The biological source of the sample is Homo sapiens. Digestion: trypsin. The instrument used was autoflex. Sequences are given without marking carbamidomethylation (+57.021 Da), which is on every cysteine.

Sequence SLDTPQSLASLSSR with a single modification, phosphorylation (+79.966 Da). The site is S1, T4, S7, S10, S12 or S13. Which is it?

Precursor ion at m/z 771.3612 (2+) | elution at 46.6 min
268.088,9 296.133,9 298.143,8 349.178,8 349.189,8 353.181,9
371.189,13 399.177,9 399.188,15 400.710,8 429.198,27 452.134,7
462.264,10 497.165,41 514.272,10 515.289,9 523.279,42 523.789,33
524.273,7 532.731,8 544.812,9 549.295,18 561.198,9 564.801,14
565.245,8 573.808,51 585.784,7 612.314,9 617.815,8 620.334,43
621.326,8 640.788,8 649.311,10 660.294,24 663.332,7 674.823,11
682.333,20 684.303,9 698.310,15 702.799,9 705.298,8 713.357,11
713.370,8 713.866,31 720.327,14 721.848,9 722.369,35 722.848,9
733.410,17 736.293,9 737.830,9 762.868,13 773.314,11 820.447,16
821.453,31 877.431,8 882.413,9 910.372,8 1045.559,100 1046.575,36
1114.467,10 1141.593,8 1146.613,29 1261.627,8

The location is S1: S[+79.9663]LDTPQSLASLSSR. y11++ at 573.808, y11 at 1146.613 and y12 at 1261.627 will fit S1 but will not fit T4. What is seen for y10++ at 523.279, y11++ at 573.808 and y10 at 1045.559 fits S1 and does not fit S7. Modification at S1 explains y11++ at 573.808, y6 at 620.334 and y10 at 1045.559; modification at S10 does not.

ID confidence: fairly high, 95%
Peak identities:
- y10, 1045.559
- y11++, 573.808
- y6, 620.334
- y10++, 523.279
- b4, 497.165
- p-H3PO4++, 722.369
- y11, 1146.613
- y5, 549.295
- y7, 733.410
- y8, 820.447
- b4-H3PO4, 399.188
- y11-H2O++, 564.801
- y10-H2O++, 514.272
- y4, 462.264
- y12, 1261.627
- y3, 349.178
- b3-H3PO4, 298.143